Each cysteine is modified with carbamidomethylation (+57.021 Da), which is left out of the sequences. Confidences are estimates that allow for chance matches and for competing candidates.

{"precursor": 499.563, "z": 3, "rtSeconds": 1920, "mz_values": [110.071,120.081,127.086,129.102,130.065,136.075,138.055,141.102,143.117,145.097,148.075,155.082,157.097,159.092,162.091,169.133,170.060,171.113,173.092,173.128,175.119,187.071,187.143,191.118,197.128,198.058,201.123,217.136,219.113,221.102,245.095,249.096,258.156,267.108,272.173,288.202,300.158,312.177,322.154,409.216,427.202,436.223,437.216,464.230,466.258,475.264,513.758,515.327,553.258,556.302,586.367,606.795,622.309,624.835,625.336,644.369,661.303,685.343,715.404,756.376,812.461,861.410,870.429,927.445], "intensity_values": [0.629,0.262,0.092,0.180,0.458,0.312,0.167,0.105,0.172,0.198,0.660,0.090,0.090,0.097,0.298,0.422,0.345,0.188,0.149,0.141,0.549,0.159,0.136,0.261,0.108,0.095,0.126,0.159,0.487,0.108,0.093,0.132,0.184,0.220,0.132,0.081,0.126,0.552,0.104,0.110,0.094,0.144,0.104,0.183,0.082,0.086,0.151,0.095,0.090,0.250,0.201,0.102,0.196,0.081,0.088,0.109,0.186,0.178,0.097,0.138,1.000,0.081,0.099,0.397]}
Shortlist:
  LMM[Oxidation]PM[Oxidation]SLSFDHR, moderate
  LM[Oxidation]MPM[Oxidation]SLSFDHR, very weak
Localization is not certain.
Neutral mass: 1495.667 Da
What each peak is for the first candidate:
110.071  Imm-H
120.081  Imm-F
175.119  y1
217.136  a2
312.177  y2
322.154  y5-18^2
427.202  y3
553.258  y9^2
661.303  y5
756.376  y6-18
861.410  y7

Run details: Digest: trypsin. Data were collected with HCD fragmentation on Q Exactive.